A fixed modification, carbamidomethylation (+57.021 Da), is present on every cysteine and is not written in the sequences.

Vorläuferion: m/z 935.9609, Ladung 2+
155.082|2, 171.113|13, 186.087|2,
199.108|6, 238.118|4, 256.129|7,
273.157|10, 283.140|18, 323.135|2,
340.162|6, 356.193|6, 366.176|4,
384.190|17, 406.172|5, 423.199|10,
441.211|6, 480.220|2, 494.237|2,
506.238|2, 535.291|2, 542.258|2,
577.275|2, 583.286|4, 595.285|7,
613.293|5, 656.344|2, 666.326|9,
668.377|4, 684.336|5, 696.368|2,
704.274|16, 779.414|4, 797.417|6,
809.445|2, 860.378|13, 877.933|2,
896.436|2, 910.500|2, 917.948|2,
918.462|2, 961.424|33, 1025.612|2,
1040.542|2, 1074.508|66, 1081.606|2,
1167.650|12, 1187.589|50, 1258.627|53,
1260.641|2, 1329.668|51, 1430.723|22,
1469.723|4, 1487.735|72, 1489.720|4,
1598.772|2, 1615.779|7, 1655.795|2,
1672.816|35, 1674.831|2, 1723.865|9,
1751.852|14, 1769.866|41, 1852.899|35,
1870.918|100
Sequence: TPGQGTAAILTRPAEGSDE - very high, 99%
Molecular formula: C77H127N23O31; Monoisotopic mass: 1869.9068 Da; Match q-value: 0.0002
Peak annotations:
155.082|2 "PG internal", 171.113|13 "a2+", 186.087|2 "GQ internal",
199.108|6 "b2+", 238.118|4 "b3-H2O+", 256.129|7 "b3+",
273.157|10 "unknown", 283.140|18 "PGQ internal", 323.135|2 "unknown",
340.162|6 "PGQG internal", 356.193|6 "a4+", 366.176|4 "b4-H2O+",
384.190|17 "b4+", 406.172|5 "unknown", 423.199|10 "b5-H2O+",
441.211|6 "b5+", 480.220|2 "unknown", 494.237|2 "unknown",
506.238|2 "unknown", 535.291|2 "unknown", 542.258|2 "b6+",
577.275|2 "unknown", 583.286|4 "unknown", 595.285|7 "b7-H2O+",
613.293|5 "b7+", 656.344|2 "unknown", 666.326|9 "b8-H2O+",
668.377|4 "b14++", 684.336|5 "b8+", 696.368|2 "unknown",
704.274|16 "y7+", 779.414|4 "b9-H2O+", 797.417|6 "b9+",
809.445|2 "unknown", 860.378|13 "y8+", 877.933|2 "unknown",
896.436|2 "unknown", 910.500|2 "b10+", 917.948|2 "unknown",
918.462|2 "unknown", 961.424|33 "y9+", 1025.612|2 "unknown",
1040.542|2 "unknown", 1074.508|66 "y10+", 1081.606|2 "unknown",
1167.650|12 "b12+", 1187.589|50 "y11+", 1258.627|53 "y12+",
1260.641|2 "unknown", 1329.668|51 "y13+", 1430.723|22 "y14+",
1469.723|4 "y15-H2O+", 1487.735|72 "y15+", 1489.720|4 "unknown",
1598.772|2 "y16-NH3+", 1615.779|7 "y16+", 1655.795|2 "y17-NH3+",
1672.816|35 "y17+", 1674.831|2 "unknown", 1723.865|9 "b18+",
1751.852|14 "y18-H2O+", 1769.866|41 "y18+", 1852.899|35 "unknown",
1870.918|100 "precursor+"

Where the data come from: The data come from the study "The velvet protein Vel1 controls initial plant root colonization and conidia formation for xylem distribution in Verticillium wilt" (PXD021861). Sample from Verticillium dahliae JR2. Proteins were digested with trypsin. MS instrument: Q Exactive HF. Charge deconvolution was applied to those fragments whose charge was readable.